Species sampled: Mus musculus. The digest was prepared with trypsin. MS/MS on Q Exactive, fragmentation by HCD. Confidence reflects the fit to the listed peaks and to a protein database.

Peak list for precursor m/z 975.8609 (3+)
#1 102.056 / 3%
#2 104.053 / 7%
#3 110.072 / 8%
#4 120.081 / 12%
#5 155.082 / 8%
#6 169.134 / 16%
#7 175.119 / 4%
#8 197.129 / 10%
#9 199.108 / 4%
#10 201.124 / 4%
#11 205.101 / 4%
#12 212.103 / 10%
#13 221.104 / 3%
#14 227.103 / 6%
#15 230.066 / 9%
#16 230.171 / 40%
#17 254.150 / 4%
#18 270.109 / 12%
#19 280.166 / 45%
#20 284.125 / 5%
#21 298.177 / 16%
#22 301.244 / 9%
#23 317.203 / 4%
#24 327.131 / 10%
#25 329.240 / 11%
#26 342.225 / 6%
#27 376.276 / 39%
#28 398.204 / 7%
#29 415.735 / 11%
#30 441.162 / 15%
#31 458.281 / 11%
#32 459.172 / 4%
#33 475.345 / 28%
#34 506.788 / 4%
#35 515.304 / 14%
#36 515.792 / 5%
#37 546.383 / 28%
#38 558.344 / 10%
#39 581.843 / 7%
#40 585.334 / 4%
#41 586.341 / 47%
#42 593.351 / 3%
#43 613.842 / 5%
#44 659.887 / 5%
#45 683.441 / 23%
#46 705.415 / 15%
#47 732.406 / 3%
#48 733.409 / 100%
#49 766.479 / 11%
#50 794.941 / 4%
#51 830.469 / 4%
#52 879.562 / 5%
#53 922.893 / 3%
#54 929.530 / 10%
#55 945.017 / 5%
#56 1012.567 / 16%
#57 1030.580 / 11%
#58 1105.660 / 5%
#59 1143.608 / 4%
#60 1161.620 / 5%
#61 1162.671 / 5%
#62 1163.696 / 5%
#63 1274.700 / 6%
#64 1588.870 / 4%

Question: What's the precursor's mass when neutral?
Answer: Applying (m/z − 1.00728) × 3 yields 2924.561 Da.

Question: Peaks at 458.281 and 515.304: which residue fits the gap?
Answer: A gap of 57.023 fits glycine (G), residue mass 57.021.

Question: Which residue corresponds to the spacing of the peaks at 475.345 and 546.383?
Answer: Observed 71.038, residue mass 71.037, matched to alanine (A).

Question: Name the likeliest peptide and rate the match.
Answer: [+229.1629]-VEGAFPVTMLPGDGVGPELM[+15.9949]HAVK[+229.1629]
Confidence in the match: 0.99
Alternative assignments: nothing close

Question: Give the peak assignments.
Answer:
- 102.056: E immonium
- 104.053: M immonium
- 110.072: H immonium
- 120.081: F immonium
- 155.082: int(PG)
- 169.134: int(PV-CO)
- 197.129: int(PV)
- 199.108: int(PE-CO)
- 201.124: int(VT)
- 227.103: int(PE)
- 230.171: whole tag
- 254.150: int(VGP)
- 270.109: int(PGD)
- 280.166: int(PVT-H2O)
- 284.125: int(GPE)
- 298.177: int(PVT)
- 301.244: a1
- 327.131: int(PGDG)
- 329.240: b1
- 342.225: y4++
- 376.276: y1
- 458.281: b2
- 475.345: y2
- 515.304: b3
- 546.383: y3
- 558.344: a4
- 581.843: y9-CH4SO++
- 585.334: y8++
- 586.341: b4
- 613.842: y9++
- 683.441: y4
- 705.415: a5
- 733.409: b5
- 766.479: y5-CH4SO
- 830.469: b6
- 879.562: y6-CH4SO
- 929.530: b7
- 1012.567: b8-H2O
- 1030.580: b8
- 1105.660: y8-CH4SO
- 1143.608: b9-H2O
- 1161.620: b9
- 1274.700: b10

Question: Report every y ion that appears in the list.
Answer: y1, y2, y3, y4, y8 and y9.